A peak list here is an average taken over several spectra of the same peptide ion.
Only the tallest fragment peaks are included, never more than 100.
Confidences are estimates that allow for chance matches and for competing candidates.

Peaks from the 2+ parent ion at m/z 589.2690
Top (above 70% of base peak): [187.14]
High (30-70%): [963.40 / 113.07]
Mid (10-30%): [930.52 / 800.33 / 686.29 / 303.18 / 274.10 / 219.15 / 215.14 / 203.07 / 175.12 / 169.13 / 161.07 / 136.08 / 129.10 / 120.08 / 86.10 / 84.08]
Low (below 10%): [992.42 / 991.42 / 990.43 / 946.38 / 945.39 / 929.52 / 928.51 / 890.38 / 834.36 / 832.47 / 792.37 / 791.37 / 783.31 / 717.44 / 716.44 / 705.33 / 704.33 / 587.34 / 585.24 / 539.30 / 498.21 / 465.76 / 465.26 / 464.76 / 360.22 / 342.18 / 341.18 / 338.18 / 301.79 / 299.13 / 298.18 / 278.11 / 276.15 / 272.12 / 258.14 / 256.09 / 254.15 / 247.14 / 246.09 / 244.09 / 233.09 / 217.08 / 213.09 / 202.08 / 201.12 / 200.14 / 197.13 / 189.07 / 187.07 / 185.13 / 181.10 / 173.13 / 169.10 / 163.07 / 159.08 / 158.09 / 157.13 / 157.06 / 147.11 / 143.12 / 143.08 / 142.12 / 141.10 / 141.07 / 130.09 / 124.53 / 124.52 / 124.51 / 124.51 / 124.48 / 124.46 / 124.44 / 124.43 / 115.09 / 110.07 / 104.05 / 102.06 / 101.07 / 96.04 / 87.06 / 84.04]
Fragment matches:
imm L/I 86.10
imm N 87.06
imm Y 136.08
y1-17 158.09
y1 175.12
a2 187.14
b2-18 197.13
b2 215.14
y2 338.18
y3 498.21
y4 585.24
y5 686.29
y6-17 783.31
y6 800.33
y7-18 945.39
y7-17 946.38
y7 963.40
Possible peptides:
1) TIYNTSC(+57.02)YR | 0.99
PTMs: carbamidomethylation on C7; Calculated mass: 1176.5234 Da; Intensity explained: 36%; Residues whose order the peaks leave open: T1-I2

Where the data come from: This sample is of Escherichia coli origin. Fragmentation by HCD.